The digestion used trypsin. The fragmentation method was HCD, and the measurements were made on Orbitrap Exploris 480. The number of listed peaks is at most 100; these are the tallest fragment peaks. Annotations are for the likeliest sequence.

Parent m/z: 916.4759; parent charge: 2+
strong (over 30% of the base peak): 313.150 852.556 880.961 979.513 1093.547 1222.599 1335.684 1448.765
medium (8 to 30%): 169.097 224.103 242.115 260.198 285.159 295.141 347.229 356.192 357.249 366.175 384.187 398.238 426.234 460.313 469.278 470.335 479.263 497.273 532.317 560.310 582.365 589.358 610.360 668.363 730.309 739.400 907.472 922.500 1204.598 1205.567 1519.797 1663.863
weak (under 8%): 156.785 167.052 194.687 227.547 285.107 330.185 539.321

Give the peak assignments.
b2 169.097 | internal PGS-H2O 224.103 | internal PGS 242.115 | y2 260.198 | a4 285.159 | b4-H2O 295.141 | b4 313.150 | y3 347.229 | a5 356.192 | b5-H2O 366.175 | b5 384.187 | internal PGSAL 426.234 | y4 460.313 | a6 469.278 | b6-H2O 479.263 | b6 497.273 | internal PGSALL 539.321 | a7 582.365 | y5 589.358 | b7 610.360 | b8 739.400 | y17²⁺ 880.961 | prec-H2O²⁺ 907.472 | y8 922.500 | y9 979.513 | y10 1093.547 | y11-H2O 1204.598 | y11-NH3 1205.567 | y11 1222.599 | y12 1335.684 | y13 1448.765 | y14 1519.797 | y16 1663.863

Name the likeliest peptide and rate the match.
  APGSALLENGGFEELSLK	near certain, 99%

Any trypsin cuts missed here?
None present.

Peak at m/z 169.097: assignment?
mz=169.097; ion=b2; description=the first 2 residues (AP), charge 1+

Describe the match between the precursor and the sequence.
Since the calculated m/z is 916.4754, the error works out to +0.5 ppm.

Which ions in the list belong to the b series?
b2, b4, b5, b6, b7 and b8.